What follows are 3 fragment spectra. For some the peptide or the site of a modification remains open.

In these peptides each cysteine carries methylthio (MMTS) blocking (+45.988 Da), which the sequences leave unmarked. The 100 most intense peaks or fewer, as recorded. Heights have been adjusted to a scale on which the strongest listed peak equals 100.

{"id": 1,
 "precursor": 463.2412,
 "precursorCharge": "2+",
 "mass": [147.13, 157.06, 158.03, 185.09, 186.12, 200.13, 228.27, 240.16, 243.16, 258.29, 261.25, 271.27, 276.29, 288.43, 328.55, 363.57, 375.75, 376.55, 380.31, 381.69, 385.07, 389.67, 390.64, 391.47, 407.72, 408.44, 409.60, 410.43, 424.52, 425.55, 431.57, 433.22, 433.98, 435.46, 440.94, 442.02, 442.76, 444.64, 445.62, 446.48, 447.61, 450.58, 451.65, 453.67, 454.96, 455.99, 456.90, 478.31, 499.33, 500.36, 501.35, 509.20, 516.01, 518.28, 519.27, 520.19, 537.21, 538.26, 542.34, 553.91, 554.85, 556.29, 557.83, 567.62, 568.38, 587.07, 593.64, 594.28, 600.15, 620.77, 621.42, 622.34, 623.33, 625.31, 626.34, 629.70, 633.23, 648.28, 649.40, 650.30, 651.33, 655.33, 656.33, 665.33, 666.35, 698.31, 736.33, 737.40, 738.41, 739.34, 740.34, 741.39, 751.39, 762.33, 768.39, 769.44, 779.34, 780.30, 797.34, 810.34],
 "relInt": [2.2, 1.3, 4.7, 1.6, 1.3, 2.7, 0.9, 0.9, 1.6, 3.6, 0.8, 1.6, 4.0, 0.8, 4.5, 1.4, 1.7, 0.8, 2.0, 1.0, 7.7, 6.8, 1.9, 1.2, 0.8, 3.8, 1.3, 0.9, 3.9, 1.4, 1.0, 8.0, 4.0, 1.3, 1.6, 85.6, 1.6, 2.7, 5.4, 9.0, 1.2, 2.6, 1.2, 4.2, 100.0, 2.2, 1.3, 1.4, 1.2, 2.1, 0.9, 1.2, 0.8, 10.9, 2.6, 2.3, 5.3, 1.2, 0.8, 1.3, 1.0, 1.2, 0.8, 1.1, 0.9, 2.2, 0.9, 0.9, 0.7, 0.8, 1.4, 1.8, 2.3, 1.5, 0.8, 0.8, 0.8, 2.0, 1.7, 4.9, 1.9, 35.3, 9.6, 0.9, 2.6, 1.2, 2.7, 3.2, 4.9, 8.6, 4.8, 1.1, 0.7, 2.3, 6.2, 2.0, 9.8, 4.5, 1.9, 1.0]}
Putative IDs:
#1 YPFELEK | 0.40
Peak assignments: 518.28 -> y4 | 779.34 -> b6 | 537.21 -> b4 | 650.30 -> b5 | 780.30 -> b6 iso1 | 276.29 -> y2 | 147.13 -> y1 | 500.36 -> y4-H2O | 380.31 -> a3 | 651.33 -> b5 iso1 | 538.26 -> b4 iso1 | 501.35 -> y4-H2O iso1

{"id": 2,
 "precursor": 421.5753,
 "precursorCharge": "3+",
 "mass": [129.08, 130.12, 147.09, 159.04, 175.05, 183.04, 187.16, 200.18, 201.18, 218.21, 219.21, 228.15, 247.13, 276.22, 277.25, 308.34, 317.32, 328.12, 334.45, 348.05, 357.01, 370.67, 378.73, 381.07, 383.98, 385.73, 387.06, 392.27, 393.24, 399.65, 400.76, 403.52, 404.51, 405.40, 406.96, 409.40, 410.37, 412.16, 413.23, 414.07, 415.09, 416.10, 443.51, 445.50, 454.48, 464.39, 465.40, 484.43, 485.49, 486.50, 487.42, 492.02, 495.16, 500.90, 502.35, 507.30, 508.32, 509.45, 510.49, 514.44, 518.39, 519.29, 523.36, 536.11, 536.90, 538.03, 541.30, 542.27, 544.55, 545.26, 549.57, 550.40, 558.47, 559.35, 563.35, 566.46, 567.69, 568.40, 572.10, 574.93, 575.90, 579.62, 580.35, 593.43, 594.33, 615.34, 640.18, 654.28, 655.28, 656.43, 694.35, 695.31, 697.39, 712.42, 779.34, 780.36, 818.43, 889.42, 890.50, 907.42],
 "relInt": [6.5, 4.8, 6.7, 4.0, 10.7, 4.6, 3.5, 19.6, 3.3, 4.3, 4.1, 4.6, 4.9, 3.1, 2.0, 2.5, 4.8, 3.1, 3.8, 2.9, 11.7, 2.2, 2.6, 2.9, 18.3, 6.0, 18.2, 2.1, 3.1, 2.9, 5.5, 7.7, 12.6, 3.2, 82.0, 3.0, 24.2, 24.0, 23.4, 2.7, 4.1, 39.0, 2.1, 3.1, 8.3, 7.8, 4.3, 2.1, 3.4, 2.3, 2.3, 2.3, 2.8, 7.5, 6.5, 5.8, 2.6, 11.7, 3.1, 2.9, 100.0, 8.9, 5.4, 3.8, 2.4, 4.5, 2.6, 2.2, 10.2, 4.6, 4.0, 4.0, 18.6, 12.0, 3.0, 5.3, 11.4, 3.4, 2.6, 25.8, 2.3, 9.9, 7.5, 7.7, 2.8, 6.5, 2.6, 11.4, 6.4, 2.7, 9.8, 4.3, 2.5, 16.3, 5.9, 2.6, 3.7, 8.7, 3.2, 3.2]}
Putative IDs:
#1 NIKKGEEFVAK | 0.99
Modified residues: none
Mass error: +0.8 ppm
Backbone bonds with an ion: 10 of 10
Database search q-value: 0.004
Peak assignments: 518.39 -> y9++ | 574.93 -> y10++ | 200.18 -> a2 or y2-H2O | 509.45 -> y9-H2O++ | 454.48 -> y8++ | 464.39 -> y4 | 593.43 -> y5 | 147.09 -> y1 | 779.34 -> y7 | 317.32 -> y3 | 228.15 -> b2 | 218.21 -> y2 | 907.42 -> y8 | 594.33 -> y5 iso1 | 541.30 -> b5 | 780.36 -> y7 iso1 | 484.43 -> b4

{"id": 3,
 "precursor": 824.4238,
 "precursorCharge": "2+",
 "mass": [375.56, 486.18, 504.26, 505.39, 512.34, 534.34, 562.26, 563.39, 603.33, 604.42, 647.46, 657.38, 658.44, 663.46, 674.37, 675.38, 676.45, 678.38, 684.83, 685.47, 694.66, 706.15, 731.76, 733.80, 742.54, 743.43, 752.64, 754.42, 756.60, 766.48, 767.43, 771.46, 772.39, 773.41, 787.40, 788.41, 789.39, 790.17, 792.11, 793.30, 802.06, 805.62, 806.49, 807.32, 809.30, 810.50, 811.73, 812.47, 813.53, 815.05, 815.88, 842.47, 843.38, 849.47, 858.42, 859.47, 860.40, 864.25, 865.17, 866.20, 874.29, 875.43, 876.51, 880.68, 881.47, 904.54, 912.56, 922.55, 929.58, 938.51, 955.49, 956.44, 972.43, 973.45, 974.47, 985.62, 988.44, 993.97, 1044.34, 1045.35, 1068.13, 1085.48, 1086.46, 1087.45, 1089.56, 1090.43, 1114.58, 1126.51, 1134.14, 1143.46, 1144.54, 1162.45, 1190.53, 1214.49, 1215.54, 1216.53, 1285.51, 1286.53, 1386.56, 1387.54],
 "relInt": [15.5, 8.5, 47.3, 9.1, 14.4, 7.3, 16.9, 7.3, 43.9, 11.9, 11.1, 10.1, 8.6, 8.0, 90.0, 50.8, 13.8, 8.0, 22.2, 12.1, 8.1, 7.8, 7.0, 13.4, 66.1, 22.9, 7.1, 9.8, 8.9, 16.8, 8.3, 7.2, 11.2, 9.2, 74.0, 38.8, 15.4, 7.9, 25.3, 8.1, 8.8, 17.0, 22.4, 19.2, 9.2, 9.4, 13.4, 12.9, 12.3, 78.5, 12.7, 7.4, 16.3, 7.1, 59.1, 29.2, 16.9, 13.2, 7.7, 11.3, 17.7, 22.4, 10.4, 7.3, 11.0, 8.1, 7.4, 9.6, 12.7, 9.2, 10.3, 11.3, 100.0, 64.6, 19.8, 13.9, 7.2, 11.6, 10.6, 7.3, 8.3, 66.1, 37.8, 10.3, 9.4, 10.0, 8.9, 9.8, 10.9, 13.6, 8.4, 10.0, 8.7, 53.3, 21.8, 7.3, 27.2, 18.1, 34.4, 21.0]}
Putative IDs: unidentified

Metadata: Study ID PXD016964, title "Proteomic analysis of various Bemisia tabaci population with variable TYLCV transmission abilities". Source species: Bemisia tabaci. The digestion used trypsin. Acquisition was done on LTQ Orbitrap Velos. Low-resolution MS/MS; allow 0.5 m/z on fragment masses.